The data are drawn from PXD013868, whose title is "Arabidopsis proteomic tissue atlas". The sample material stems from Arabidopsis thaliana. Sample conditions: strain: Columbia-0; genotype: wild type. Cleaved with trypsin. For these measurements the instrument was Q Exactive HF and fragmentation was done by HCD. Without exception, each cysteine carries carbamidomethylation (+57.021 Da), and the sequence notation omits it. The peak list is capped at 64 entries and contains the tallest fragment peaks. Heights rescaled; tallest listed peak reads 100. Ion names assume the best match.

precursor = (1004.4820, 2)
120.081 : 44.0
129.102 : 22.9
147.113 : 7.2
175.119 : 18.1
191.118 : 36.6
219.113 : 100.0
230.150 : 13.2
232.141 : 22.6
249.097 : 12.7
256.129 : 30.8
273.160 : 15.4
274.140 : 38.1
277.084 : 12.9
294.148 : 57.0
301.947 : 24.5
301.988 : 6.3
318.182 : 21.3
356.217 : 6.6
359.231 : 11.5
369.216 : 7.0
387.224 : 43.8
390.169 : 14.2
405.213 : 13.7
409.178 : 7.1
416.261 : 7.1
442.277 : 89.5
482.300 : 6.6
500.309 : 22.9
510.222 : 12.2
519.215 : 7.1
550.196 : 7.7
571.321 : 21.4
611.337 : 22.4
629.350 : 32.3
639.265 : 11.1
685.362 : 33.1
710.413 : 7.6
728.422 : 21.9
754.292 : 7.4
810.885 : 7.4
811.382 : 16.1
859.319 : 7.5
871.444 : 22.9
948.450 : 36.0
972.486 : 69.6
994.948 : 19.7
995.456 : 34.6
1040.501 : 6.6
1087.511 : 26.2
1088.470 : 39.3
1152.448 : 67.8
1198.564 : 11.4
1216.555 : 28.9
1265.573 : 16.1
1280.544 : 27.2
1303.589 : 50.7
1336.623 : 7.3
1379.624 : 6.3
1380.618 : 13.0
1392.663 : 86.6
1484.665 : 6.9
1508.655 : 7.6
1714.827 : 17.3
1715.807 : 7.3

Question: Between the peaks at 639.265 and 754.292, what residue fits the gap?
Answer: The observed gap, 115.027, agrees with the residue mass of aspartate (D), 115.027.

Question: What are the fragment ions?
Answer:
y1: 147.113
y2: 294.148
y3: 409.178
y4: 510.222
y5: 639.265
y6: 754.292
y9: 1152.448
y10: 1280.544
y11: 1379.624
y12: 1508.655
y13^2: 811.382
b3: 274.140
b4: 387.224
b5: 500.309
b6: 629.350
b7: 728.422
b15: 1714.827
y1-H2O: 129.102
y2-CH4SO: 230.150
y10-CH4SO: 1216.555
b3-H2O: 256.129
b4-H2O: 369.216
b5-H2O: 482.300
b6-H2O: 611.337
b7-H2O: 710.413
a4: 359.231
precursor-CH4SO^2: 972.486
LLE internal: 356.217

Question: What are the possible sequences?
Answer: SSVLLEVKPWDDETDM[Oxidation]K
ID confidence: very high

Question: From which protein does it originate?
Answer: Elongation factor 1-beta 1 (At5g12110, Q84WM9), residues 140 to 156; number of other genes with the same peptide: 2.

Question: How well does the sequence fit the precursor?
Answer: The calculated m/z equals 1004.4826; accordingly, the error equals -0.6 ppm.

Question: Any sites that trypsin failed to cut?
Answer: There are none.